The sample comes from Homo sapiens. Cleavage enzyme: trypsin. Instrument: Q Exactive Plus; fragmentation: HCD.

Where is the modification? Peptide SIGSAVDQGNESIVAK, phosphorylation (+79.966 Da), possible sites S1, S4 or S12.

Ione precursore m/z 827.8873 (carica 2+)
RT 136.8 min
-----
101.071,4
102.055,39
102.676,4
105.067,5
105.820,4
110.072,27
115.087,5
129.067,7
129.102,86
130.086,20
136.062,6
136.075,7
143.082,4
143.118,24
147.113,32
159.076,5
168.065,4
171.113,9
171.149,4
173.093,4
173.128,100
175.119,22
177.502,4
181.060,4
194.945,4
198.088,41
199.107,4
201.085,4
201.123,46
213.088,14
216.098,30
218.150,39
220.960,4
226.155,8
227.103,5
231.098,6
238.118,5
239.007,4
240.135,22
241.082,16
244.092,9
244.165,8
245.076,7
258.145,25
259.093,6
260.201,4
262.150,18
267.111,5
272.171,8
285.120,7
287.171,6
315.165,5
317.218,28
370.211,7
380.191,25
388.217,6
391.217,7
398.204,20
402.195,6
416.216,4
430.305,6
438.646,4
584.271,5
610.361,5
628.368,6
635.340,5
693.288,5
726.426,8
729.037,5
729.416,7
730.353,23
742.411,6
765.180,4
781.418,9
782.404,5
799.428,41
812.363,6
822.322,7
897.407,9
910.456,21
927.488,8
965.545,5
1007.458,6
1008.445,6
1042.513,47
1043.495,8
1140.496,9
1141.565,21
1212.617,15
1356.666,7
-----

With the modification at S12, the peptide reads SIGSAVDQGNES[Phospho]IVAK. With the modification on S12 there is a fit to b5 at 416.216, y8 at 897.407 and y10 at 1140.496; with it on S4 there is not. A fit to b3 at 258.145, y8 at 897.407 and y10 at 1140.496 is obtained with S12 and not with S1.

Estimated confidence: firm, 99%
Annotation: 101.07 Imm-Q, 102.06 Imm-E, 129.10 y1-18, 130.09 y1-17, 143.12 int. IG-28, 147.11 y1, 159.08 int. SA, 171.11 int. IG, 173.13 a2, 198.09 int. GSA-18, 201.12 b2, 216.10 int. GSA, 218.15 y2, 240.14 b3-18, 244.09 int. DQ, 258.15 b3, 315.17 int. GSAV, 317.22 y3, 388.22 a5, 398.20 b5-18, 416.22 b5, 430.31 y4, 628.37 y6-98, 742.41 y7-98, 799.43 y8-98, 897.41 y8, 927.49 y9-98, 1007.46 y9-18, 1008.45 y9-17, 1042.51 y10-98, 1140.50 y10, 1212.62 y12-98, 1356.67 y14-98